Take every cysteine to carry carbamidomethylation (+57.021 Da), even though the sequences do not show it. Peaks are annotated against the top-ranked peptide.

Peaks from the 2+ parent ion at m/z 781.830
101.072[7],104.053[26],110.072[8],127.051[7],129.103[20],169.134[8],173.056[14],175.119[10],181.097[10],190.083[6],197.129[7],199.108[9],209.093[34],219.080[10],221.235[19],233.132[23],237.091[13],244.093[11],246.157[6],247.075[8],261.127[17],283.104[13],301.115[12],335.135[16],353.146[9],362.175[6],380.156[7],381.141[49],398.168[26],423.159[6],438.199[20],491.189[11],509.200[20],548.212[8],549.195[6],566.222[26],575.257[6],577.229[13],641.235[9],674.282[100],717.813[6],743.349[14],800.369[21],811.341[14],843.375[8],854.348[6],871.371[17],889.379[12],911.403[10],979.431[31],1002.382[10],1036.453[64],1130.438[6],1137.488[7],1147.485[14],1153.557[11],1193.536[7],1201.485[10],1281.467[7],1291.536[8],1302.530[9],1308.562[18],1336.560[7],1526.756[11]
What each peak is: 237.091 -> y2, 423.159 -> y4, 577.229 -> y6, 674.282 -> y7, 811.341 -> y8, 979.431 -> y10, 1036.453 -> y11, 1336.560 -> y14, 889.379 -> b9, 219.080 -> y2-H2O, 1147.485 -> y12-NH3, 209.093 -> b2-H2O, 381.141 -> b4-H2O, 509.200 -> b5-H2O, 566.222 -> b6-H2O, 871.371 -> b9-H2O, 1193.536 -> b13-H2O, 1308.562 -> b14-H2O, 199.108 -> a2, 173.056 -> int GD, 244.093 -> int DQ, 247.075 -> int DM, 301.115 -> int GDQ, 398.168 -> int PGDQ, 438.199 -> int PPGAD, 101.072 -> imm. Q, 104.053 -> imm. M, 110.072 -> imm. H
ID: EPGDQGPAHPPGADMS
Conf.: confident
Modifications: none | Matched intensity: 62% | Cleavages seen: 8 of 15 | Protein: Small ribosomal subunit protein uS2m (MRPS2, Q9Y399) | Protein positions: 278-293 | Protein's organism: Homo sapiens | Observed mass: 1561.645 Da | Residues whose order the peaks leave open: E1-P2, G3-Q5, P7-A8, P11-G12, A13-D14, M15-S16

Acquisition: The biological material was derived from Homo sapiens. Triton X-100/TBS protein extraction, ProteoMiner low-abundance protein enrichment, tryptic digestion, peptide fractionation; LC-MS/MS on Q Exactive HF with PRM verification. The sample: material: bladder tissue; method: LC-MS/MS, Q Exactive HF. Fragmentation: HCD.